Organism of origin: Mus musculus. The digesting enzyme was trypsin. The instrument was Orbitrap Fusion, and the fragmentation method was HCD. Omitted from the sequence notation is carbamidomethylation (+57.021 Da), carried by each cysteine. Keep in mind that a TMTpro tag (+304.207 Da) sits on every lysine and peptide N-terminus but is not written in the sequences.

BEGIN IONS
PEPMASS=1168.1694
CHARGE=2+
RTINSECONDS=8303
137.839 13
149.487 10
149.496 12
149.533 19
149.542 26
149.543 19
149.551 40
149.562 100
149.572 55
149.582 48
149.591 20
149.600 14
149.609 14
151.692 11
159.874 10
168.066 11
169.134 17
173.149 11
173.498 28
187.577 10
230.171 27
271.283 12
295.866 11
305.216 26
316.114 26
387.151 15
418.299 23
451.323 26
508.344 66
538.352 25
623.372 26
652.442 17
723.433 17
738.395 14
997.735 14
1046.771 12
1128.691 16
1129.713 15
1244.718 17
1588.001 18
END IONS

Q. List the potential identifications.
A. LYKDDQLLDDGK
Posterior probability: 0.99

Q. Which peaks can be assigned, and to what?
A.
451.323 → y(1)
508.344 → y(2)
623.372 → y(3)
738.395 → y(4)
418.299 → b(1)
1128.691 → b(4)
305.216 → intact tag

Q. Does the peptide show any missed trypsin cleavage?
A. Number missed: 1, directly after K3.